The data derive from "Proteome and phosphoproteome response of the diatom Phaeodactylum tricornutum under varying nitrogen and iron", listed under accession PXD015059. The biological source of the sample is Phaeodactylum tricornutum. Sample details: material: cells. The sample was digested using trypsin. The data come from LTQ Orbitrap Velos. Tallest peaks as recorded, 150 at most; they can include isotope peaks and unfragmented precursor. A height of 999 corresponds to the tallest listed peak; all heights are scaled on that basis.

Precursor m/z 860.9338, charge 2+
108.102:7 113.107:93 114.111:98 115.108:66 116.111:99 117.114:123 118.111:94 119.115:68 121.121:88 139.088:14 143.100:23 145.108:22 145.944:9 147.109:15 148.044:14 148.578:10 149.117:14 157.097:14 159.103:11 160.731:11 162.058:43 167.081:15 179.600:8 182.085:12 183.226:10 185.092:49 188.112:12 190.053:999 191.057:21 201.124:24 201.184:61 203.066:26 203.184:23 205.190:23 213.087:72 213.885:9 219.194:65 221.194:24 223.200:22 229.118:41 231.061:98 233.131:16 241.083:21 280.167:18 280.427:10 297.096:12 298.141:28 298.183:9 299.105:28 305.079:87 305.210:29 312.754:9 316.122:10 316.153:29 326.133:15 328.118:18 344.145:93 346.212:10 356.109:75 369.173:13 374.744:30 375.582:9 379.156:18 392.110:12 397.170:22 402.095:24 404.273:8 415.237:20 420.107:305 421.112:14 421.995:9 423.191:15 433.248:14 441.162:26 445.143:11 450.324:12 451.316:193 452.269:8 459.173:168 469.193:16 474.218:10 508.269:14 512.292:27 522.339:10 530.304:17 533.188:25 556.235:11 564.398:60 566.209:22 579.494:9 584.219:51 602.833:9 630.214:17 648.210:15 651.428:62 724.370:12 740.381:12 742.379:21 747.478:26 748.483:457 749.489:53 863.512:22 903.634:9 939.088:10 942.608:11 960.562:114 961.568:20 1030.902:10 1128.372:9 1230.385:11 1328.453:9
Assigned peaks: y1 +K[iTRAQ8plex] = 451.316; y2 +L = 564.398; y3 +S = 651.428; y4 +P = 748.483; y5 +D = 863.512; y6 +P = 960.562; b1 +[Acetyl]-M[Oxidation] = 190.053; b2 +D = 305.079; b3 +D = 420.107; b4 +L = 533.188; b5 +D = 648.210; b2-CH4SO = 241.083; b3-CH4SO = 356.109; b3-H2O = 402.095; b4-CH4SO = 469.193; b5-CH4SO = 584.219; b5-H2O = 630.214; a1 = 162.058; a3 = 392.110; int PS-CO = 157.097; int PS-H2O = 167.081; int PS = 185.092; int SL = 201.124; int DD-CO = 203.066; int PD = 213.087; int DL = 229.118; int DD = 231.061; int DDL = 344.145; int PDPS = 397.170; int DDLD = 459.173; whole tag = 305.210; tag reporter = 113.107; tag reporter = 114.111; tag reporter = 115.108; tag reporter = 116.111; tag reporter = 117.114; tag reporter = 118.111; tag reporter = 119.115; tag reporter = 121.121; b1 isotope = 191.057; b3 isotope = 421.112; y4 isotope = 749.489; y6 isotope = 961.568
Top candidate: [Acetyl]-M[Oxidation]DDLDLPDPSLK[iTRAQ8plex]
Chance of being right: 0.99
Lower-ranked matches: none found
Mods: acetylation on the N-terminus, oxidation on M1 and an iTRAQ 8-plex tag on K12
Molecular formula: C67[13C]7H121N16[15N]O27S
Error: -0.8 ppm
Share of listed intensity explained: 79%
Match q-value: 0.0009
Species: Phaeodactylum tricornutum
Neutral mass: 1719.853 Da